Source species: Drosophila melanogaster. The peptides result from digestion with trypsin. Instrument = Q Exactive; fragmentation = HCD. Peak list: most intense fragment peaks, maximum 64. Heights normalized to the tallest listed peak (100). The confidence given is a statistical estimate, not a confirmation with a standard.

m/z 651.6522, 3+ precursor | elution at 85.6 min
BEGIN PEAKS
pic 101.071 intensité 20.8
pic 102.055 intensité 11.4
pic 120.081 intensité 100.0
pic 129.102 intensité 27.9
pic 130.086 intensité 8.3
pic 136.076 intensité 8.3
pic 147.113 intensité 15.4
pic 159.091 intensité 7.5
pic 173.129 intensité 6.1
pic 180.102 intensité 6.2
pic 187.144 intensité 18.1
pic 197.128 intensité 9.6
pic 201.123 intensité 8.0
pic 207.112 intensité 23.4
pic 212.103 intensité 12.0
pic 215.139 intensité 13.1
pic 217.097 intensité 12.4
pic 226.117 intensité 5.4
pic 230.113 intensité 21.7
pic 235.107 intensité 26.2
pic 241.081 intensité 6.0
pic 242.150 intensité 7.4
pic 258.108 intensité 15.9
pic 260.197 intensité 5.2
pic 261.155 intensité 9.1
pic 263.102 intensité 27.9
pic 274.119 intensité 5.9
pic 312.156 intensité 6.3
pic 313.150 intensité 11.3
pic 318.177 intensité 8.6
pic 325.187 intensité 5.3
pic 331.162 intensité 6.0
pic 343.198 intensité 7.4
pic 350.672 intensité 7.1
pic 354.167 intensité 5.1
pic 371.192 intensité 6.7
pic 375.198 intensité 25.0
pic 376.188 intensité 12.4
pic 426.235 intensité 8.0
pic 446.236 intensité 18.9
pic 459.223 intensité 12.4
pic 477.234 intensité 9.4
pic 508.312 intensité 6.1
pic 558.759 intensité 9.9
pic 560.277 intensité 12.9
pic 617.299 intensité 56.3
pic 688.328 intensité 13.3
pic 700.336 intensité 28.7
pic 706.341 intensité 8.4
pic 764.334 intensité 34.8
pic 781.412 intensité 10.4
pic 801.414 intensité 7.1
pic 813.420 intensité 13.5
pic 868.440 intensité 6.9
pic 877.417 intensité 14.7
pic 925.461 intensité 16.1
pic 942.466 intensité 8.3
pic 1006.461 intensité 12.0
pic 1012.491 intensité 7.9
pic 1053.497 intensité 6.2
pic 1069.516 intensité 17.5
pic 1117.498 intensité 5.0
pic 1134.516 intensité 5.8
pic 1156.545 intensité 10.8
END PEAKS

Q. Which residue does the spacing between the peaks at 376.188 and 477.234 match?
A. Subtraction gives 101.046, which matches the residue mass of threonine (T) (101.048).

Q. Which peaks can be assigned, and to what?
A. y1 +K (147.113); y2 +N (261.155); y3 +G (318.177); y4 +G (375.198); y5 +A (446.236); y6 +N (560.277); y7 +G (617.299); y8 +M[Oxidation] (764.334); y9 +L (877.417); y10 +E (1006.461); y11 +Q (1134.516); b2 +FD (263.102); b3 +L (376.188); b4 +T (477.234); b6 +QT (706.341); y1-H2O (129.102); y1-NH3 (130.086); y8-CH4SO (700.336); y9-CH4SO (813.420); y10-CH4SO (942.466); y11-NH3 (1117.498); y11-H2O^2 (558.759); b4-H2O (459.223); b6-H2O (688.328); b7-H2O (801.414); a2 (235.107); internal LT-CO (187.144); internal LT-H2O (197.128); internal TQ-H2O (212.103); internal LT (215.139); internal TQ (230.113); internal IQ (242.150); internal QE (258.108); internal TQT-H2O (313.150); internal LTQ-H2O (325.187); internal TQT (331.162); internal LTQ (343.198); internal IQE (371.192); imm. Q (101.071); imm. E (102.055); imm. F (120.081)

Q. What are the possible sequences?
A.
1. FDLTQTIQELM[Oxidation]GNAGGNK - confident, 99%

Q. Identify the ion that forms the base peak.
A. mz=120.081; ion=imm. F; description=the immonium ion of phenylalanine